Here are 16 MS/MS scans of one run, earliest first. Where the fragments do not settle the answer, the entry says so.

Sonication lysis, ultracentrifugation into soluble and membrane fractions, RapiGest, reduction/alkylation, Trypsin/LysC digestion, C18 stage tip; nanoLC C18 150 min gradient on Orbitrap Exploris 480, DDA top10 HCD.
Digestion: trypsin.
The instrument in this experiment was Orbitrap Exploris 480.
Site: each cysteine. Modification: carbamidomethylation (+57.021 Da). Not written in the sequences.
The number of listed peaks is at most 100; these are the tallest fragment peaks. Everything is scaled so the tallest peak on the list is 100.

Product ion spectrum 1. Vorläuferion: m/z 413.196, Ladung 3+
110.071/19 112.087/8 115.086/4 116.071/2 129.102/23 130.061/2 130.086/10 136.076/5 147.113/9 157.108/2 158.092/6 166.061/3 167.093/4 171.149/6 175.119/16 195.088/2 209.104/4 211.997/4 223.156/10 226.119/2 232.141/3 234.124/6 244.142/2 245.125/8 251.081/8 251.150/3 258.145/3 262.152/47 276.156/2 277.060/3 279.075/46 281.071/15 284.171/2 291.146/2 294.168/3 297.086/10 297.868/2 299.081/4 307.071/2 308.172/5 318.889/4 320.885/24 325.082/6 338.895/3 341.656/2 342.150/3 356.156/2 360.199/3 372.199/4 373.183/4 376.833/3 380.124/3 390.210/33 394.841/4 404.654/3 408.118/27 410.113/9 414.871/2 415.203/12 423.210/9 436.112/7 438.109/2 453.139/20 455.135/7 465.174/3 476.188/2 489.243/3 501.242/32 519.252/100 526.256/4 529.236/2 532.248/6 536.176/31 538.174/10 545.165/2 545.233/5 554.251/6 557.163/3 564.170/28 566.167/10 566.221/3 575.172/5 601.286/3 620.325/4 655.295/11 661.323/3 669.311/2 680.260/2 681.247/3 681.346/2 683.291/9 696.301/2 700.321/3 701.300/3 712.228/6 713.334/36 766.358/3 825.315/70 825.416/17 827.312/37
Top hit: no reliable match

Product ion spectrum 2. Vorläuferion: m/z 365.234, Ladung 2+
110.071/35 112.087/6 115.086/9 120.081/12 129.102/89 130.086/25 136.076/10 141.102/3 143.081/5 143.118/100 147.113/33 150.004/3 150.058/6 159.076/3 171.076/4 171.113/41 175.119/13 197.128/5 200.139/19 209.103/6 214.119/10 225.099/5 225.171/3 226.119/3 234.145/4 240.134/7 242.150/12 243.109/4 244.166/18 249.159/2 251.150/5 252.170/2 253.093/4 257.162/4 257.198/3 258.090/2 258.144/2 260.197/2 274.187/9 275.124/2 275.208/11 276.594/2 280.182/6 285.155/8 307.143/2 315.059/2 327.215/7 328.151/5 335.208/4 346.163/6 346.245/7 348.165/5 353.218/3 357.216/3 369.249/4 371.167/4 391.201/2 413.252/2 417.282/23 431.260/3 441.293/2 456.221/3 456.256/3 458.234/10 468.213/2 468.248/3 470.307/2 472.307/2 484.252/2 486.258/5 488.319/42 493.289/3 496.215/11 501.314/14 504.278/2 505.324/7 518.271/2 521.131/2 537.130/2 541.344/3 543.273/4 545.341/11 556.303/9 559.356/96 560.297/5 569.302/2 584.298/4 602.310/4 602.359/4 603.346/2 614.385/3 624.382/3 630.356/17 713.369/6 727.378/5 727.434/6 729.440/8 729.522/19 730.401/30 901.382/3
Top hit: GLAAAAKK
How sure: fairly high
PTMs: none | Explained intensity: 50% | Bonds covered: 6 of 7 | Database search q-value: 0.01
Peak identities:
| m/z | ion |
|---|---|
| 147.113 | y_1 |
| 275.208 | y_2 |
| 346.245 | y_3 |
| 417.282 | y_4 |
| 488.319 | y_5 |
| 559.356 | y_6 |
| 280.182 | y_6^2 |
| 171.113 | b_2 |
| 242.150 | b_3 |
| 129.102 | y_1-18 |
| 130.086 | y_1-17 |
| 257.198 | y_2-18 |
| 143.118 | a_2 |
| 214.119 | int. AAA |
| 285.155 | int. AAAA |

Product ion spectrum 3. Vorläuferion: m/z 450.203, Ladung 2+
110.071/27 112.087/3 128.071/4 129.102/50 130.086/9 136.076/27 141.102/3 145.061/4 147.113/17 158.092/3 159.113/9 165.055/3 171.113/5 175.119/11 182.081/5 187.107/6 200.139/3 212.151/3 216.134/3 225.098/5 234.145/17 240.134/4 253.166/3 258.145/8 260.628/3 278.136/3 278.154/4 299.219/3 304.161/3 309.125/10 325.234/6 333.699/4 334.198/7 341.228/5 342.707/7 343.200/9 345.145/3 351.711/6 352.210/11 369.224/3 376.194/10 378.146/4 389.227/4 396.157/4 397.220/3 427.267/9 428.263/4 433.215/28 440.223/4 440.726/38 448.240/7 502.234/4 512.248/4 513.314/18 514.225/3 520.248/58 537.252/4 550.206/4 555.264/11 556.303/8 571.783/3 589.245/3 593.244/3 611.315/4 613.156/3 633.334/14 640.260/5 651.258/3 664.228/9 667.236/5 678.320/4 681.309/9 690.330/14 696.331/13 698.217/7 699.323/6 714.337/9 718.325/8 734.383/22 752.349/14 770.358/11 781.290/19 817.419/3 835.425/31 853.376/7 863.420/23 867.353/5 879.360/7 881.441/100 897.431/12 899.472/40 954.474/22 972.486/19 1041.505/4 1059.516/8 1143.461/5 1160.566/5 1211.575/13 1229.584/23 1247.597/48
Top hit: no peptide assigned

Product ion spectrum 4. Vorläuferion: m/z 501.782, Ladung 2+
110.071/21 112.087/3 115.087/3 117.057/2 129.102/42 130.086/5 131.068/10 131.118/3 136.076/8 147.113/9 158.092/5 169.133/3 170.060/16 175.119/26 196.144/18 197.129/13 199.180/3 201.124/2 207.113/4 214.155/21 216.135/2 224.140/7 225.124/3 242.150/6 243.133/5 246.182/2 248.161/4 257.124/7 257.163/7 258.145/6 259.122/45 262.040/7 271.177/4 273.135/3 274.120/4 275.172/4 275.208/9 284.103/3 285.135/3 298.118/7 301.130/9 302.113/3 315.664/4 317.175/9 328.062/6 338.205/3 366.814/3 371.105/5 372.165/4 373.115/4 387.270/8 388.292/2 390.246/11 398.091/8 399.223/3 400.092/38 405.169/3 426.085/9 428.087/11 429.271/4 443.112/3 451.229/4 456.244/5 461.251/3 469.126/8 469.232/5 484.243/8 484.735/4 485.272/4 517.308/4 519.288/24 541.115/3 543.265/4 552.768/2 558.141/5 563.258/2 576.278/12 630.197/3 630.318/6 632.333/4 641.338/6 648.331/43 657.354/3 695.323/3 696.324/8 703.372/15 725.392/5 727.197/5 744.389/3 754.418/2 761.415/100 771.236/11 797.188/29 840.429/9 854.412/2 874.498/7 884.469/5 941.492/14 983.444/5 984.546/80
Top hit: QILEESKR
How sure: high
PTMs: none | Explained intensity: 28% | Bonds covered: 6 of 7 | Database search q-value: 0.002
Peak identities:
| m/z | ion |
|---|---|
| 175.119 | y_1 |
| 390.246 | y_3 |
| 519.288 | y_4 |
| 648.331 | y_5 |
| 761.415 | y_6 |
| 874.498 | y_7 |
| 242.150 | b_2 |
| 158.092 | y_1-17 |
| 630.318 | y_5-18 |
| 315.664 | y_5-18^2 |
| 744.389 | y_6-17 |
| 224.140 | b_2-18 |
| 225.124 | b_2-17 |
| 338.205 | b_3-17 |
| 214.155 | a_2 |
| 112.087 | R-17 immonium |
Probable co-eluting peptide: YHADTLQR/2 at m/z 502.25, with b_2 301.130, b_3 372.165, y_4 517.308, y_5 632.333, y_6 703.372, y_7 840.429

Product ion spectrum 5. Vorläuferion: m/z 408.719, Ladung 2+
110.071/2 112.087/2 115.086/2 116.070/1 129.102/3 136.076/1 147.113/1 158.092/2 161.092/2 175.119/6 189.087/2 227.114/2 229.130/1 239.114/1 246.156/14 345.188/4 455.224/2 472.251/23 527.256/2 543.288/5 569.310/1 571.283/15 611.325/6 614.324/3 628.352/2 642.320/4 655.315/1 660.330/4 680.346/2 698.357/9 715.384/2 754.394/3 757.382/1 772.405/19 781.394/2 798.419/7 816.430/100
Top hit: RAEDVAR
How sure: low
Peak identities:
| m/z | ion |
|---|---|
| 175.119 | y_1 |
| 246.156 | y_2 |
| 660.330 | y_6 |
| 571.283 | b_5 |
| 642.320 | b_6 |
| 158.092 | y_1-17 |
| 229.130 | y_2-17 |
| 543.288 | a_5 |
| 614.324 | a_6 |
| 816.430 | precursor |
| 112.087 | R-17 immonium |

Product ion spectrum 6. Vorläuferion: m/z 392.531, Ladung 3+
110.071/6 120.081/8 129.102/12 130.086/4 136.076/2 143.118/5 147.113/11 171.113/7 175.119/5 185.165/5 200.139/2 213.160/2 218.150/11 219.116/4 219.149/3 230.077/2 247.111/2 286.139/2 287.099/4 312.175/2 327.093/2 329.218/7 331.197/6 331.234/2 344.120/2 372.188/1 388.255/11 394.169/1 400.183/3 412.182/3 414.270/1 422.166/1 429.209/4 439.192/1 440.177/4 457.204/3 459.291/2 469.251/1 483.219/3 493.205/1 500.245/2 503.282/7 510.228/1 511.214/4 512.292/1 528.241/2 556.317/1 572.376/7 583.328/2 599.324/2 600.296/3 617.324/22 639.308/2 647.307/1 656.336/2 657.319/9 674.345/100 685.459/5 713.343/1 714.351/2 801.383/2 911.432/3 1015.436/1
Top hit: FVQSDSSIHR
How sure: fairly high
PTMs: none | Explained intensity: 10% | Bonds covered: 6 of 9 | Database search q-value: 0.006
Peak identities:
| m/z | ion |
|---|---|
| 175.119 | y_1 |
| 312.175 | y_2 |
| 512.292 | y_4 |
| 599.324 | y_5 |
| 714.351 | y_6 |
| 801.383 | y_7 |
| 911.432 | y_8-18 |
| 219.149 | a_2 |
| 110.071 | H immonium |
| 120.081 | F immonium |

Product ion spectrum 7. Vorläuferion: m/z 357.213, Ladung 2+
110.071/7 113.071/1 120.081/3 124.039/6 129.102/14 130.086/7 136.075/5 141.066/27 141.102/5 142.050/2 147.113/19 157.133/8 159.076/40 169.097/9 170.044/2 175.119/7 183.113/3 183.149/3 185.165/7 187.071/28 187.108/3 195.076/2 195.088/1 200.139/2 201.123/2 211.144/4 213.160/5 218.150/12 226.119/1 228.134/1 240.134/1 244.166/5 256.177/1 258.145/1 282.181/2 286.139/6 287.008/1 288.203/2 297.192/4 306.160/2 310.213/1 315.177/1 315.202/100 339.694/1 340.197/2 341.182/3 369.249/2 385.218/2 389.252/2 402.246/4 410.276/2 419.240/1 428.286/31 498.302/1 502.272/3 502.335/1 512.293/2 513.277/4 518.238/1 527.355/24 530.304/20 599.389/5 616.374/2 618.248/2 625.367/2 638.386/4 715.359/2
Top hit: GEVLPAK
How sure: medium
Peak identities:
| m/z | ion |
|---|---|
| 147.113 | y_1 |
| 218.150 | y_2 |
| 315.202 | y_3 |
| 428.286 | y_4 |
| 527.355 | y_5 |
| 187.071 | b_2 |
| 286.139 | b_3 |
| 129.102 | y_1-18 |
| 130.086 | y_1-17 |
| 200.139 | y_2-18 |
| 201.123 | y_2-17 |
| 297.192 | y_3-18 |
| 410.276 | y_4-18 |
| 638.386 | y_6-18 |
| 159.076 | a_2 |
| 258.145 | a_3 |
| 141.102 | int. PA-28 |
| 169.097 | int. PA |
| 183.149 | int. LP-28 |
| 185.165 | int. VL-28 |
| 211.144 | int. LP |
| 213.160 | int. VL |
| 282.181 | int. LPA |
| 310.213 | int. VLP |

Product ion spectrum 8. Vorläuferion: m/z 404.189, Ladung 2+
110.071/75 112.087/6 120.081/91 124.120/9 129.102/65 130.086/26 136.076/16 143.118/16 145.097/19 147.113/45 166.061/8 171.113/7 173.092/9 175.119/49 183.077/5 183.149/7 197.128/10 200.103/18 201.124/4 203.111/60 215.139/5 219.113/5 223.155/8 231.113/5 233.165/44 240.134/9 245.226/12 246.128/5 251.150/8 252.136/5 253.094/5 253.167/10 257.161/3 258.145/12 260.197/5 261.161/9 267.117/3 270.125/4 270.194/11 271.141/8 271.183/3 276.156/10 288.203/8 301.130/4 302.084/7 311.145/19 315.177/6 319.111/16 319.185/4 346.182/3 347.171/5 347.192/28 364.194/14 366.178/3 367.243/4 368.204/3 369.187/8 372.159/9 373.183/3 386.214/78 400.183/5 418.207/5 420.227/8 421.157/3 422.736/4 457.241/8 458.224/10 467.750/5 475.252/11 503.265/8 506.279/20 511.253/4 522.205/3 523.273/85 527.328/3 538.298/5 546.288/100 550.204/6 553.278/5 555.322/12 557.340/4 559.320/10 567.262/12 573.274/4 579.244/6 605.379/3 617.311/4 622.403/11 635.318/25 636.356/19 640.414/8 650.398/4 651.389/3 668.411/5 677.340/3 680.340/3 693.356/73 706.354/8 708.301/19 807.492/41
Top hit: no reliable match

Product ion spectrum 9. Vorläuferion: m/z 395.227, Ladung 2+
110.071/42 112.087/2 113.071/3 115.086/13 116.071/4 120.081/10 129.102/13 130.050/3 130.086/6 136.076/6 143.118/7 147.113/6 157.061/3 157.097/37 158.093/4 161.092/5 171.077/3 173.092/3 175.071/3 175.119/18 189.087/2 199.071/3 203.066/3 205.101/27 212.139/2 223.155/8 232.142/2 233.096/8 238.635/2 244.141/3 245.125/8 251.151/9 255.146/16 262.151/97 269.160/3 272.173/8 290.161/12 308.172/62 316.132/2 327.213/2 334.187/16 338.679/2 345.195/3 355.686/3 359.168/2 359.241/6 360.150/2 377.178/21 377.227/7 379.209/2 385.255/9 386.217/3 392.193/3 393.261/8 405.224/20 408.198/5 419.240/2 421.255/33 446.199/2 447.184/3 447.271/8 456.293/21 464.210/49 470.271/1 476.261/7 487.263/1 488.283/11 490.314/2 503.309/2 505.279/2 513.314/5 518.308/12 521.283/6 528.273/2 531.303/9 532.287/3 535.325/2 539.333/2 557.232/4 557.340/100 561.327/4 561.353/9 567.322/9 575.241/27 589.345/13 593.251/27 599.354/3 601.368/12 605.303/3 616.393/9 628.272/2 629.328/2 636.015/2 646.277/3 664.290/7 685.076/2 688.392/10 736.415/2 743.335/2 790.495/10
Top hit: TSLEAIR
How sure: medium
Peak identities:
| m/z | ion |
|---|---|
| 175.119 | y_1 |
| 359.241 | y_3 |
| 488.283 | y_4 |
| 601.368 | y_5 |
| 688.392 | y_6 |
| 189.087 | b_2 |
| 158.093 | y_1-17 |
| 470.271 | y_4-18 |
| 171.077 | b_2-18 |
| 161.092 | a_2 |
| 112.087 | R-17 immonium |

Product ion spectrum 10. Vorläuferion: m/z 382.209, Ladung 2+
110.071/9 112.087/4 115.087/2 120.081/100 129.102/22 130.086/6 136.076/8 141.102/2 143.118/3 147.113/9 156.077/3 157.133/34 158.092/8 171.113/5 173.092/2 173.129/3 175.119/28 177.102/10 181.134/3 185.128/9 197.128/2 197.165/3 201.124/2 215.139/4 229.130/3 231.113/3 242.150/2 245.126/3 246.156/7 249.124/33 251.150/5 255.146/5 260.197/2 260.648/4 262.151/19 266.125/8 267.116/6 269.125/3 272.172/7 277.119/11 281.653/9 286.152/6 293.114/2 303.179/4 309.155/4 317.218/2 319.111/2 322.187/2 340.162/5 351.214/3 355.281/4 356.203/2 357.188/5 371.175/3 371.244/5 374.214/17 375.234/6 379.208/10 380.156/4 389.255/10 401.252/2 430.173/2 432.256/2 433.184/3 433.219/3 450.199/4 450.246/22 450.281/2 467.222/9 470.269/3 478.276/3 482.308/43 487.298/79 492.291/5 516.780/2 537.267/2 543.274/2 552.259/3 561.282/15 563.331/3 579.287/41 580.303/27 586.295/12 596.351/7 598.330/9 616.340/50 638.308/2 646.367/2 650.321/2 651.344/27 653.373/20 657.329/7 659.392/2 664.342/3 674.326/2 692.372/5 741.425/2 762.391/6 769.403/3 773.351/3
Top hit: unassigned

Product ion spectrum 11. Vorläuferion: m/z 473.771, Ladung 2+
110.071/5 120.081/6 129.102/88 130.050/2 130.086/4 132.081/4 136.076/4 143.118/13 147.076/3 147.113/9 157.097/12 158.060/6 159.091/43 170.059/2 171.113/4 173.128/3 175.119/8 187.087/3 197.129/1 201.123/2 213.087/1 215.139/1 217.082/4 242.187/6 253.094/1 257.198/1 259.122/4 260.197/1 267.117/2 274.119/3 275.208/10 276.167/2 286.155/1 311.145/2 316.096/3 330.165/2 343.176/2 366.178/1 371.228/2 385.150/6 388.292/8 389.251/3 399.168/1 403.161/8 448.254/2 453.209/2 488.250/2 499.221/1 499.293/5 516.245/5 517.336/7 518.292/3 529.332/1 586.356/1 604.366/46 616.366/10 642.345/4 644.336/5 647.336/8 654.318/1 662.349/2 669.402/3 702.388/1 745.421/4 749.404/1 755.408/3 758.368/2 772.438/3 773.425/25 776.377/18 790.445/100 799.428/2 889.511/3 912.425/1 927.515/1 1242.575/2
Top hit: GVWSELKK
How sure: high
PTMs: none | Explained intensity: 70% | Bonds covered: 7 of 7 | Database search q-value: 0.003
Peak identities:
| m/z | ion |
|---|---|
| 147.113 | y_1 |
| 275.208 | y_2 |
| 388.292 | y_3 |
| 517.336 | y_4 |
| 604.366 | y_5 |
| 790.445 | y_6 |
| 889.511 | y_7 |
| 157.097 | b_2 |
| 343.176 | b_3 |
| 130.086 | y_1-17 |
| 257.198 | y_2-18 |
| 586.356 | y_5-18 |
| 772.438 | y_6-18 |
| 773.425 | y_6-17 |
| 654.318 | b_6-18 |
| 129.102 | a_2 |
| 217.082 | int. SE |
| 242.187 | int. LK |
| 274.119 | int. WS |
| 286.155 | int. VW |
| 330.165 | int. SEL |
| 371.228 | int. ELK |
| 385.150 | int. WSE-18 |
| 403.161 | int. WSE |
| 516.245 | int. WSEL |
| 159.091 | W immonium |

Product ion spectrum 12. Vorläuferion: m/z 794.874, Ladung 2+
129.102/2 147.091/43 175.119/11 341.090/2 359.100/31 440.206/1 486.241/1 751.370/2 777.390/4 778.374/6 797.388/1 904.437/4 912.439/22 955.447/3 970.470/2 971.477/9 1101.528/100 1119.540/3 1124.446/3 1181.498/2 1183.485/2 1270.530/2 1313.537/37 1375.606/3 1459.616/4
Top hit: no reliable match

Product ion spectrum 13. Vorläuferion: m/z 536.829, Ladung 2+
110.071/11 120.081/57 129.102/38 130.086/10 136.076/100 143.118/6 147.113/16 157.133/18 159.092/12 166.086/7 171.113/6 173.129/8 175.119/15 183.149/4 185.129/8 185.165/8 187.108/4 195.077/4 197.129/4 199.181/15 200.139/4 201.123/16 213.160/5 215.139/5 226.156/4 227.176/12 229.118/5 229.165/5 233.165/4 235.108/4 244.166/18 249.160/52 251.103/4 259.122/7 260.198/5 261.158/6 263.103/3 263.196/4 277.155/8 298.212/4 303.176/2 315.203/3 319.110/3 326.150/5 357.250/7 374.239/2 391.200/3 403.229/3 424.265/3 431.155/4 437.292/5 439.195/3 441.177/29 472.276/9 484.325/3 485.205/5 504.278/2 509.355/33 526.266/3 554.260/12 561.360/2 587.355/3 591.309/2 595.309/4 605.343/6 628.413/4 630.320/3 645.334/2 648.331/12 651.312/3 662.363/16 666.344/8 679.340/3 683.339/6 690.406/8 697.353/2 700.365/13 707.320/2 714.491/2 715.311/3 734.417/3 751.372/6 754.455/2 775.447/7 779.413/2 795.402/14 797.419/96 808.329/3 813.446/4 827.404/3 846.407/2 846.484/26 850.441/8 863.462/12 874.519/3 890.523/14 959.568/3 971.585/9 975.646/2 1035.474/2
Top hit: ILALGPVYAR
How sure: fairly high
PTMs: none | Explained intensity: 21% | Bonds covered: 6 of 9 | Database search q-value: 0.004
Peak identities:
| m/z | ion |
|---|---|
| 175.119 | y_1 |
| 605.343 | y_5 |
| 303.176 | y_5^2 |
| 662.363 | y_6 |
| 775.447 | y_7 |
| 846.484 | y_8 |
| 959.568 | y_9 |
| 227.176 | b_2 |
| 298.212 | b_3 |
| 645.334 | y_6-17 |
| 199.181 | a_2 |
| 136.076 | Y immonium |

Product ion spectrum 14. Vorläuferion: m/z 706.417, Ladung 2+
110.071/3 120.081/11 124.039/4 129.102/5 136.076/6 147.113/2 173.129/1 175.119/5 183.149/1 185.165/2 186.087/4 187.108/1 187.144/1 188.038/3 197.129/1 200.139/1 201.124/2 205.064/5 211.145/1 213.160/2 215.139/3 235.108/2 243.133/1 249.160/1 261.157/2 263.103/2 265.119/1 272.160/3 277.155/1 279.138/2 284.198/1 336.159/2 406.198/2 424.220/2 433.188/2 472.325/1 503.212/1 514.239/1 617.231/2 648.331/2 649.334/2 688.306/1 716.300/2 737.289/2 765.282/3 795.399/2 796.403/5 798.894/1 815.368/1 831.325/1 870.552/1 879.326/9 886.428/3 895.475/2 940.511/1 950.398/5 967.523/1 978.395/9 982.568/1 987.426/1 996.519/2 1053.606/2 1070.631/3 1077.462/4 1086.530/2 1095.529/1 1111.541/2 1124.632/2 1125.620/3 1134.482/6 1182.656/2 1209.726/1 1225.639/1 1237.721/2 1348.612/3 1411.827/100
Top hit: LVEAERIEALLR
How sure: medium
Peak identities:
| m/z | ion |
|---|---|
| 175.119 | y_1 |
| 472.325 | y_4 |
| 870.552 | y_7 |
| 1070.631 | y_9 |
| 213.160 | b_2 |
| 940.511 | b_8 |
| 1124.632 | b_10 |
| 1237.721 | b_11 |
| 982.568 | y_8-17 |
| 1053.606 | y_9-17 |
| 1182.656 | y_10-17 |
| 185.165 | a_2 |
| 1209.726 | a_11 |
| 1411.827 | precursor |

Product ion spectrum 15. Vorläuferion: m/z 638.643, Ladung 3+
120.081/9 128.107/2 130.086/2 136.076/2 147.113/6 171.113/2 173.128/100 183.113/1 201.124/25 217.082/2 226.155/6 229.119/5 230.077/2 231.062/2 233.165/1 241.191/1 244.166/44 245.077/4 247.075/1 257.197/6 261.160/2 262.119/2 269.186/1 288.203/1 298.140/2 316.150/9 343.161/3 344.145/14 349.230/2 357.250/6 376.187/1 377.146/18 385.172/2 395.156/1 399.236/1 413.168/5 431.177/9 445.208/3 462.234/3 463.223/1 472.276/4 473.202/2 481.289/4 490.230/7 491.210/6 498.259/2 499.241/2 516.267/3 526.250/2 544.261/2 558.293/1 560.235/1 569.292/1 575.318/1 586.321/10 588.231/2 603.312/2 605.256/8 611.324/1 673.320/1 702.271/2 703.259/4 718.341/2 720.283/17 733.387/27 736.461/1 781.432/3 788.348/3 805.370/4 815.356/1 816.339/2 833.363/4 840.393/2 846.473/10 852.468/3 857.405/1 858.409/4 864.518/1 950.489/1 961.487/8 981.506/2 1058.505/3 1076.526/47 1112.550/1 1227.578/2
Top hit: DEVVIMDMEAGIEHLGR
How sure: fairly high
PTMs: none | Explained intensity: 8% | Bonds covered: 8 of 16 | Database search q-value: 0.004
Peak identities:
| m/z | ion |
|---|---|
| 611.324 | y_5 |
| 781.432 | y_7 |
| 852.468 | y_8 |
| 981.506 | y_9 |
| 1112.550 | y_10 |
| 1227.578 | y_11 |
| 245.077 | b_2 |
| 344.145 | b_3 |
| 217.082 | a_2 |
| 316.150 | a_3 |

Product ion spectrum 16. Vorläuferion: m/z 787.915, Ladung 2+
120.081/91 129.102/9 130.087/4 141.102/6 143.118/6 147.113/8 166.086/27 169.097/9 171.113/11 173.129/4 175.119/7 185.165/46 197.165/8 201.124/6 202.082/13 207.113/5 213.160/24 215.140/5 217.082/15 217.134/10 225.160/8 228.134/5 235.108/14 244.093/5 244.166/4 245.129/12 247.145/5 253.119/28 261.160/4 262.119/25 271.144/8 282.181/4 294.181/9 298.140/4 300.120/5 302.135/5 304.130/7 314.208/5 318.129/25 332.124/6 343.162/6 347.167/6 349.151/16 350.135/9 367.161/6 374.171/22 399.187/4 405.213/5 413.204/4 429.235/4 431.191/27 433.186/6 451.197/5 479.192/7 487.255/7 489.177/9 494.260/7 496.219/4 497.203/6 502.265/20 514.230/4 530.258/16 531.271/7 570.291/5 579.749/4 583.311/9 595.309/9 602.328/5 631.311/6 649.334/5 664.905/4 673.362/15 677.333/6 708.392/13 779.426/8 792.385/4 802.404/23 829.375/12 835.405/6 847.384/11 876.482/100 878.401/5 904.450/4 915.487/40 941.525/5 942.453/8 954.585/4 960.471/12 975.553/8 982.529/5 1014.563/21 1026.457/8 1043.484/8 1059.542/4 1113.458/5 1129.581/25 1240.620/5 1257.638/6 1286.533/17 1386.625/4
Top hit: LGFQDVLEAALGADR
How sure: high
PTMs: none | Explained intensity: 23% | Bonds covered: 9 of 14 | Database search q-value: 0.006
Peak identities:
| m/z | ion |
|---|---|
| 175.119 | y_1 |
| 602.328 | y_6 |
| 673.362 | y_7 |
| 802.404 | y_8 |
| 915.487 | y_9 |
| 1014.563 | y_10 |
| 1129.581 | y_11 |
| 1257.638 | y_12 |
| 171.113 | b_2 |
| 1240.620 | y_12-17 |
| 143.118 | a_2 |
| 244.093 | int. GAD |
| 343.162 | int. QDV |
| 120.081 | F immonium |